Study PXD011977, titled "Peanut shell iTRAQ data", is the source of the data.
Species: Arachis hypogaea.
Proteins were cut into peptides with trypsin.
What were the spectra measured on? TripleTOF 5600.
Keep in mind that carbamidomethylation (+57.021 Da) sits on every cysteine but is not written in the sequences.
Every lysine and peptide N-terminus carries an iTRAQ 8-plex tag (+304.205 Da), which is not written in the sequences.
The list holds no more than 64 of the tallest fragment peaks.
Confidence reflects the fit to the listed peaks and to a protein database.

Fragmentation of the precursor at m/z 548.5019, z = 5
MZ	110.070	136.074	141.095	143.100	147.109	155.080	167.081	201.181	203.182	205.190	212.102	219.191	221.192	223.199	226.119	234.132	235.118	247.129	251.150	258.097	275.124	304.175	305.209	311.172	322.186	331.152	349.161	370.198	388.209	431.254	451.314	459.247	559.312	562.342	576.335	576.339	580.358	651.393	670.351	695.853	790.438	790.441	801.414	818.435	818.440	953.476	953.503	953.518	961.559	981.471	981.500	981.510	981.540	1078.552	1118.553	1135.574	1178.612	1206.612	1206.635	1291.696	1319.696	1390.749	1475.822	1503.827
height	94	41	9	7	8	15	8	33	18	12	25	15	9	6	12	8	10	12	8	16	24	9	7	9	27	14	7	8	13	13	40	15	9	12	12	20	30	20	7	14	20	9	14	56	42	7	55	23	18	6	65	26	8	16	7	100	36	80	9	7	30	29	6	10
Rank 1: RDQNYPGAIAIHHPNVAEK, 99%
Calculated monoisotopic mass: 2737.4874 Da
Precursor mass error: -5.2 ppm
Share of listed intensity explained: 66%
Bond coverage: 12 of 18
Protein: Protease 1 (P15636)
Residues the ladder does not order: R1-D2, Q3-N4, A10-I11, P14-V16
Fragment assignments: 451.314: y1+; 580.358: y2+; 651.393: y3+; 961.559: y6+; 576.339: b2+; 818.440: b4+; 981.510: b5+; 1078.552: b6+; 1135.574: b7+; 1206.612: b8+; 1319.696: b9+; 1503.827: b11+; 559.312: b2-NH3+; 801.414: b4-NH3+; 1118.553: b7-NH3+; 790.441: a4+; 953.503: a5+; 1178.612: a8+; 1291.696: a9+; 1475.822: a11+; 155.080: PG internal; 212.102: PN internal; 226.119: PGA internal; 235.118: HP internal; 247.129: HH-CO internal; 251.150: IH internal; 275.124: HH internal; 311.172: PNV internal; 322.186: AIH internal; 349.161: HPN internal; 388.209: IHH internal; 459.247: AIHH internal; 110.070: immonium H; 136.074: immonium Y; 305.209: intact tag